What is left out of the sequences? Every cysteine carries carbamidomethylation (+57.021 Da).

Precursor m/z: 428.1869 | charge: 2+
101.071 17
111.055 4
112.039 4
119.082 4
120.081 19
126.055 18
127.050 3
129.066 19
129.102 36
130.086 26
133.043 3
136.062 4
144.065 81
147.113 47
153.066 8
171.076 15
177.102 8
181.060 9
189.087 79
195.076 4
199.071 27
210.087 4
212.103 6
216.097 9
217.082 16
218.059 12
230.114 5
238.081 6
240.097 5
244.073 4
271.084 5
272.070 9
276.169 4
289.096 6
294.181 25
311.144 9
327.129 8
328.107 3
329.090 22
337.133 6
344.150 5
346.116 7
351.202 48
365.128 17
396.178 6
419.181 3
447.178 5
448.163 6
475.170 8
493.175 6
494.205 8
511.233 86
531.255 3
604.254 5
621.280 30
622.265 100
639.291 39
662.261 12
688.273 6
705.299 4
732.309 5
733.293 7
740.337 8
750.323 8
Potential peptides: {"DTQCGFK": "very strong"}
Formula: C35H54N10O13S
Precursor error: -0.0 ppm
Intensity explained: 63%
Cleavages seen: 6 of 6
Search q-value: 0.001
Neutral mass: 854.359 Da
Residues the ladder does not order: none
Matched peaks: 147.11 y1, 294.18 y2, 351.20 y3, 511.23 y4, 639.29 y5, 740.34 y6, 217.08 b2, 129.10 y1-H2O, 130.09 y1-NH3, 276.17 y2-H2O, 494.21 y4-NH3, 622.27 y5-NH3, 199.07 b2-H2O, 327.13 b3-H2O, 189.09 a2, 419.18 p-H2O^2, 212.10 internal TQ-H2O, 218.06 internal CG, 230.11 internal TQ, 289.10 internal QC, 346.12 internal QCG, 365.13 internal CGF, 101.07 imm. Q, 120.08 imm. F, 133.04 imm. C(cam)

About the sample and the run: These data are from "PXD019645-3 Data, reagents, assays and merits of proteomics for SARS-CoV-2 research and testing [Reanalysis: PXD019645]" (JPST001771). Proteins were cut into peptides with trypsin. Instrument | Orbitrap Fusion Lumos.